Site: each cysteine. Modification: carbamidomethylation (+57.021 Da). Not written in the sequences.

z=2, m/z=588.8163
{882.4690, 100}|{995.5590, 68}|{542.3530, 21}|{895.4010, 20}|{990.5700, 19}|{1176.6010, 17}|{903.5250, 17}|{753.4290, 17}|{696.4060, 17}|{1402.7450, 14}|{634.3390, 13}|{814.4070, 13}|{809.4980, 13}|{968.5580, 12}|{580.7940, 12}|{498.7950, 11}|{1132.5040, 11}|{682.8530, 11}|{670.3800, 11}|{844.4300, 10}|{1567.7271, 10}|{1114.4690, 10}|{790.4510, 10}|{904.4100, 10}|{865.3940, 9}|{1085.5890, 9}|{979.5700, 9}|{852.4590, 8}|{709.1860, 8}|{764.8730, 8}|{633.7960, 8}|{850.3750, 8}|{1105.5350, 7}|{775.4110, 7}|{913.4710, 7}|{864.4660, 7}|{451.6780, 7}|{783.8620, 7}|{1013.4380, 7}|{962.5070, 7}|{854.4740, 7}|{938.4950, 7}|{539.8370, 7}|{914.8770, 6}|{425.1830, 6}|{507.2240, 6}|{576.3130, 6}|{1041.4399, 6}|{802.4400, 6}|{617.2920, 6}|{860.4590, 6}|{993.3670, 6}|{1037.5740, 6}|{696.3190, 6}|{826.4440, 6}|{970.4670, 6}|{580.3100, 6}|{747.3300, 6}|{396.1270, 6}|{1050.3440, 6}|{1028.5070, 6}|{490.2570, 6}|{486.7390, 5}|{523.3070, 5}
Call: DASIRPIELY [0.99]
Modifications: none | Formula: C53H85N13O17 | Calculated mass: 1175.6186 Da | Precursor mass error: -0.5 ppm | Cleavages seen: 7 of 9 | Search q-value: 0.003 | Precursor neutral mass: 1175.618 Da | Specificity: one end was not made by the enzyme
Peak labels:
y5 634.3390
y6 790.4510
y7 903.5250
y8 990.5700
b7 753.4290
b8 882.4690
b9 995.5590
b8-18 864.4660
a8 854.4740
parent-17^2 580.3100

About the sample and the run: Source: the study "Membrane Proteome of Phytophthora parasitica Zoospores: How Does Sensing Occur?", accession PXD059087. Organism(s): Phytophthora nicotianae. Sample conditions: material: zoospore flagella membrane fraction; time: zoospore stage; medium: V8 liquid medium, then 2% water agar for 7 days, zoospores released in water; extract: membrane-enriched (Mem-PER), SDS-PAGE gel band in-gel tryptic digest. Digested with trypsin. Instrument = timsTOF Pro.